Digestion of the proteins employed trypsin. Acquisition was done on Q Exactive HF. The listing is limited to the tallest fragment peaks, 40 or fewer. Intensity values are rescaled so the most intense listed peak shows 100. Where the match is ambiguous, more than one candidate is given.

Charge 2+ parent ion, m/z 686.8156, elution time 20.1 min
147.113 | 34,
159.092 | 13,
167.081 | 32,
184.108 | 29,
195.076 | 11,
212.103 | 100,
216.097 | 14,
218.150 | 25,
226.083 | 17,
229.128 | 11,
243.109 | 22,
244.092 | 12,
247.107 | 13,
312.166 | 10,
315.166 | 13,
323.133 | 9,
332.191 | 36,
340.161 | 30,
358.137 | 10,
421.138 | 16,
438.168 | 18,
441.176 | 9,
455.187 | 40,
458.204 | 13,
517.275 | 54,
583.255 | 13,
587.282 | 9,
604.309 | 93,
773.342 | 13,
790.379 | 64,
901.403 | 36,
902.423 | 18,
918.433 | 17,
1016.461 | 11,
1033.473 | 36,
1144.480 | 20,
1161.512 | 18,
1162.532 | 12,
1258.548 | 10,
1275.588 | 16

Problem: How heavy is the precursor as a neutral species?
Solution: Taking the proton mass 1.00728 off the m/z and then multiplying by 2 gives 1371.617 Da.

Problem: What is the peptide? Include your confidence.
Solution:
  PNQDQWSGQNAK - firm

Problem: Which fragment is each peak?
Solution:
y1+: 147.113
immonium W: 159.092
a2+: 184.108
b2-NH3+: 195.076
b2+: 212.103
int(QD-CO): 216.097
y2+: 218.150
int(NQ): 243.109
int(QD): 244.092
a3+: 312.166
y3-NH3+: 315.166
b3-NH3+: 323.133
y3+: 332.191
b3+: 340.161
int(NQD): 358.137
b4-NH3+: 438.168
b4+: 455.187
y5+: 517.275
b5+: 583.255
y6-NH3+: 587.282
y6+: 604.309
y7+: 790.379
y8-NH3+: 901.403
y8+: 918.433
y9-NH3+: 1016.461
y9+: 1033.473
y10-NH3+: 1144.480
y10+: 1161.512
y11-NH3+: 1258.548
y11+: 1275.588

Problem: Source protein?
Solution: Semenogelin-2 (SEMG2, Q02383), residues 513 to 524.

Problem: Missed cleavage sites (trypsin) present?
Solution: There are none.

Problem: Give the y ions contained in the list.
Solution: y1, y2, y3, y5, y6, y7, y8, y9, y10 and y11.